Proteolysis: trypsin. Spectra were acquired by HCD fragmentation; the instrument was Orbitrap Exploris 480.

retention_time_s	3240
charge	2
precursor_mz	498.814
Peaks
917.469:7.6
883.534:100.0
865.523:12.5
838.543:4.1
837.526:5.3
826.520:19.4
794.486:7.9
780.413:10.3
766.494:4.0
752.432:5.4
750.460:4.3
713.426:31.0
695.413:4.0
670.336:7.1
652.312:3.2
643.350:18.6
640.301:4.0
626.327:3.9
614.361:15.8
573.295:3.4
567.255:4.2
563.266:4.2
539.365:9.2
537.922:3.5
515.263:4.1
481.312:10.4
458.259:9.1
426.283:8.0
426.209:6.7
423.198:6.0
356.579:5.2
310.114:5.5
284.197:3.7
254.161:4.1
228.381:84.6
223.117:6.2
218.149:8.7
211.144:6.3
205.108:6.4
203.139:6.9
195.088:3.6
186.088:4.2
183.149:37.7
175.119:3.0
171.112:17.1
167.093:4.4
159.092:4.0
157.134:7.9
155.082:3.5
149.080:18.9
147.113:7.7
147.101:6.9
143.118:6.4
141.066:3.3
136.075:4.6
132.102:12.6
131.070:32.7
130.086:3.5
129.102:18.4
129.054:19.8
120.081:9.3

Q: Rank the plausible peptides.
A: IGLVRPGTAL
Conf.: very strong

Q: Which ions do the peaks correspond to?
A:
y1 132.102
a2 143.118
b2 171.112
y2 203.139
b3 284.197
int GLVR 426.283
y5 458.259
b5 539.365
y6 614.361
y7-H2O 695.413
y7 713.426
a8 766.494
b8 794.486
y8 826.520
a9 837.526
b9 865.523
y9 883.534